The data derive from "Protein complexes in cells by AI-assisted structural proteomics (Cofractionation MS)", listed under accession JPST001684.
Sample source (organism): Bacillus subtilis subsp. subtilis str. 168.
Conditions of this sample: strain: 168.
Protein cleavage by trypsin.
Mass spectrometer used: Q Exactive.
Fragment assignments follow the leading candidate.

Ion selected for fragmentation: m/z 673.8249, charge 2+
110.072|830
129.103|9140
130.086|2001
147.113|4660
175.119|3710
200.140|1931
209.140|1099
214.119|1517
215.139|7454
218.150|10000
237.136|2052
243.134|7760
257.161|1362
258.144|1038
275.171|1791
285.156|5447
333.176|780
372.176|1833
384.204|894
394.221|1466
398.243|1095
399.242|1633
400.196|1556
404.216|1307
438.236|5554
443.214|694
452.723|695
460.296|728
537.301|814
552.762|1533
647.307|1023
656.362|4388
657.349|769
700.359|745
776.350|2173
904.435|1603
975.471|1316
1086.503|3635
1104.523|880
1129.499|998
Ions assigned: 147.113 y1+, 218.150 y2+, 333.176 y3+, 404.216 y4+, 647.307 y6+, 776.350 y7+, 904.435 y8+, 452.723 y8++, 975.471 y9+, 1104.523 y10+, 552.762 y10++, 243.134 b2+, 372.176 b3+, 443.214 b4+, 700.359 b6+, 1129.499 b10+, 129.103 y1-H2O+, 130.086 y1-NH3+, 200.140 y2-H2O+, 1086.503 y10-H2O+, 215.139 a2+, 258.144 int KE
Call: LEEAKENEADAK - 99%
Mods: none; Formula: C55H91N15O24; Calculated monoisotopic mass: 1345.6361 Da; Mass error: -0.7 ppm; Matched intensity: 63%; Protein: Trigger factor (tig, P80698); Observed mass: 1345.635 Da